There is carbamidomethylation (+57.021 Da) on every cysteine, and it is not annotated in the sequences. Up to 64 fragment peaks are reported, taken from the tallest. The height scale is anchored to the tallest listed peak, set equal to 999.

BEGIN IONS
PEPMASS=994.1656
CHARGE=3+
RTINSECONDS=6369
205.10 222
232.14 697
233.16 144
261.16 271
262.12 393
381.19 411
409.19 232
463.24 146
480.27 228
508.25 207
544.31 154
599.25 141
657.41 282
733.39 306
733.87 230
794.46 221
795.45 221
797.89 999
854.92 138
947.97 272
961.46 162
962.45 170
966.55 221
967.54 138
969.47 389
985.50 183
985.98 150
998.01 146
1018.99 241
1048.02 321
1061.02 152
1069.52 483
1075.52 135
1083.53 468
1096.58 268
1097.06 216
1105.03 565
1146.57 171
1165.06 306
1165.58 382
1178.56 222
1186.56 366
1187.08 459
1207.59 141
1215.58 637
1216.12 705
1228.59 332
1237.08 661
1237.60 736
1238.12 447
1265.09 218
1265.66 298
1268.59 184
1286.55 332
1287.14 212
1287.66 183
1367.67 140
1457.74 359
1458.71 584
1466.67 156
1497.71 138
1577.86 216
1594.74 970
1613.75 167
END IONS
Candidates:
1. GFGFVTYATVEEVDAAMNARPHK[+43.0058]VDGR, probability 35%
2. none of these, probability 65%
Neutral mass: 2979.475 Da
Fragment assignments: 205.10 is b2; 232.14 is y2; 262.12 is b3; 381.19 is a4; 409.19 is b4; 508.25 is b5; 969.47 is y17++; 1018.99 is y18++; 1061.02 is y19-NH3++; 1069.52 is y19++; 1105.03 is y20++; 1186.56 is y21++; 1228.59 is y22-NH3++; 1237.08 is y22++; 1497.71 is b14-H2O

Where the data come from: This one is from Homo sapiens. The proteins had been digested by trypsin. Fragment spectra were generated by HCD and measured on Q Exactive.